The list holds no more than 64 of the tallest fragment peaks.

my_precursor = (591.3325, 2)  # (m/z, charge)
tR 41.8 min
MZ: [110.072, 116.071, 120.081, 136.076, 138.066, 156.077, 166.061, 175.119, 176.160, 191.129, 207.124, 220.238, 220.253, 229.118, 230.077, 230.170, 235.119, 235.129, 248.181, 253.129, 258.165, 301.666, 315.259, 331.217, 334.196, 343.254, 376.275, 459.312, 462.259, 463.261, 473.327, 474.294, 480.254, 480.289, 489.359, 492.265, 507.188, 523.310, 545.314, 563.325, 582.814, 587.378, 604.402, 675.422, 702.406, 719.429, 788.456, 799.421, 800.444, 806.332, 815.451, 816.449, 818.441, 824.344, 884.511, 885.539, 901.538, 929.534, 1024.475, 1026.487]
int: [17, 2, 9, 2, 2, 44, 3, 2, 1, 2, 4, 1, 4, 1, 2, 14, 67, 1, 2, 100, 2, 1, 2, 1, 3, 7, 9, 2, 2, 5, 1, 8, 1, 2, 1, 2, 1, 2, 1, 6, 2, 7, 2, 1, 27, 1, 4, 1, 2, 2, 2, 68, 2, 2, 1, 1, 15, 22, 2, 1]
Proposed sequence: (tmt)-LMLDNIPH (firm)
PTMs: a TMT 6/10/11-plex tag on the N-terminus | Precursor error: +2.3 ppm | Intensity explained: 82% | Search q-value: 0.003 | From protein: Aminodeoxyfutalosine synthase (mqnE, A0ABX6NH75) | Residues: 286-293 | Organism: Oceanidesulfovibrio marinus | Observed mass: 1180.650 Da | Specificity: one end was not made by the enzyme
Fragment assignments:
| m/z | ion |
|---|---|
| 110.072 | Imm-H |
| 138.066 | y1-H2O |
| 156.077 | y1 |
| 229.118 | internal-LD |
| 230.077 | internal-DN |
| 230.170 | intact tag |
| 235.119 | y2-H2O |
| 253.129 | y2 |
| 315.259 | a1 |
| 343.254 | b1 |
| 474.294 | b2 |
| 480.254 | y4 |
| 582.814 | precursor-NH3++ |
| 587.378 | b3 |
| 702.406 | b4 |
| 788.456 | a5 |
| 799.421 | b5-NH3 |
| 816.449 | b5 |
| 901.538 | a6 |
| 929.534 | b6 |

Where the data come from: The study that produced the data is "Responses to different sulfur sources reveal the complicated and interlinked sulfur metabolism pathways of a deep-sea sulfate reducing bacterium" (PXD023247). The sample under study is from Oceanidesulfovibrio marinus. Experimental condition: run type: fraction series; strain: CS1; material: cells. Protease: trypsin. MS/MS on Q Exactive Plus, fragmentation by HCD.